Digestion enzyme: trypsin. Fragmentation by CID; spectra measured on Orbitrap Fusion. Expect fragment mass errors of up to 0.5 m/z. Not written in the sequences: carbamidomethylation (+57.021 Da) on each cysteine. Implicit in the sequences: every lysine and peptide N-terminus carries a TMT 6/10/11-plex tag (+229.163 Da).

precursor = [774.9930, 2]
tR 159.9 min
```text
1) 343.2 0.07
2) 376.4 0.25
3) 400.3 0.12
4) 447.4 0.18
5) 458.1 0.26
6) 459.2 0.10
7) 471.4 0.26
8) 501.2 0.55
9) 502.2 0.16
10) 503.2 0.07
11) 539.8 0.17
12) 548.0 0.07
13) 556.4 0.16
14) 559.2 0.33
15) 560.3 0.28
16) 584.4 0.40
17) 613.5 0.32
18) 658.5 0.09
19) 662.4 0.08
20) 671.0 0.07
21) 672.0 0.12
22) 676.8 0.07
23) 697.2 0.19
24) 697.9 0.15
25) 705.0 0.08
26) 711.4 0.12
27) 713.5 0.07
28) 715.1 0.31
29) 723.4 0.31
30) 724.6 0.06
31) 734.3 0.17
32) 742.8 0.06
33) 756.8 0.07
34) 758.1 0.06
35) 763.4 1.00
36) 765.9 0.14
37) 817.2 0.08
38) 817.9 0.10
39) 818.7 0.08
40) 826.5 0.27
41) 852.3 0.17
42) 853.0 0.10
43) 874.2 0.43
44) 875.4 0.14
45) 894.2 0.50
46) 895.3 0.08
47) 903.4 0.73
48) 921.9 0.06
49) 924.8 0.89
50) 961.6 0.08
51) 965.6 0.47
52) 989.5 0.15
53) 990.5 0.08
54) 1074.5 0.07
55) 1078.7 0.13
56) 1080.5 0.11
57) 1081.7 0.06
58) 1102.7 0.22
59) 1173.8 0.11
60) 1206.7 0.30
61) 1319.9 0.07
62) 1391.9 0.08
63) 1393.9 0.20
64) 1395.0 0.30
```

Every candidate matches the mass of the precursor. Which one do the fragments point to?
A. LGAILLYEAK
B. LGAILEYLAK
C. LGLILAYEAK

Answer: B

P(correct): 99%
Peak labels: [(965.6, "y6"), (584.4, "b4"), (723.4, "y4"), (1206.7, "y9"), (826.5, "b6"), (471.4, "b3"), (376.4, "y1"), (1102.7, "b8"), (447.4, "y2"), (852.3, "y5"), (539.8, "y7^2"), (556.4, "a4"), (989.5, "b7"), (765.9, "p-18^2"), (1078.7, "y7"), (400.3, "b2"), (1173.8, "b9"), (990.5, "b7 M+1"), (961.6, "a7"), (343.2, "b1"), (1074.5, "a8")]